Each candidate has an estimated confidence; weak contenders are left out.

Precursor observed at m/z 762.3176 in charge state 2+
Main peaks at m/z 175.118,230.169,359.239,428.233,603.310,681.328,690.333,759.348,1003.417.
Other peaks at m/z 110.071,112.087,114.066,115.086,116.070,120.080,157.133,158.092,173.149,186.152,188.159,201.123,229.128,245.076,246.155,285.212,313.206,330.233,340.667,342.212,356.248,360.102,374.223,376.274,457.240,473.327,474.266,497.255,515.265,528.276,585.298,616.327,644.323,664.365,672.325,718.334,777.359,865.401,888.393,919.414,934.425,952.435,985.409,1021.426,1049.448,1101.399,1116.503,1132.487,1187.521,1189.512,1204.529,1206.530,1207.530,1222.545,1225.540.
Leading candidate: (+229.16)-M(+15.99)DS(+79.97)FDEDLAR (0.99)
Modified residues: a TMT 6/10/11-plex tag on the N-terminus, oxidation on M1 and phosphorylation on S3 | Monoisotopic mass: 1522.6214 Da | Precursor mass error: -0.5 ppm | Explained intensity: 46% | Bonds covered: 7 of 9 | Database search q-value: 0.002 | Taxon: Homo sapiens | Measured neutral mass: 1522.621 Da
Matched peaks:
immonium R-NH3 112.087
immonium F 120.080
y1-NH3+ 158.092
y1+ 175.118
y2-NH3+ 229.128
intact tag 230.169
y2+ 246.155
y3-NH3+ 342.212
y3+ 359.239
internal-DED 360.102
b2-CH4SO+ 428.233
y4-NH3+ 457.240
y4+ 474.266
y5-H2O+ 585.298
y5+ 603.310
y6+ 718.334
y7+ 865.401
y8-H3PO4+ 934.425
y9-H3PO4+ 1049.448
b7-CH4SO+ 1101.399

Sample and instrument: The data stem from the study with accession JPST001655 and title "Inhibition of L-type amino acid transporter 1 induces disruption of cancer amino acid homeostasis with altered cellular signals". Sample origin: Homo sapiens. Conditions of this sample: material: biliary tract cancer cells; strain: KKU-100; time: 15 min; extract: Fe(III)-IMAC phosphopeptide enrichment. Digestion protease: trypsin. Instrument: Q Exactive.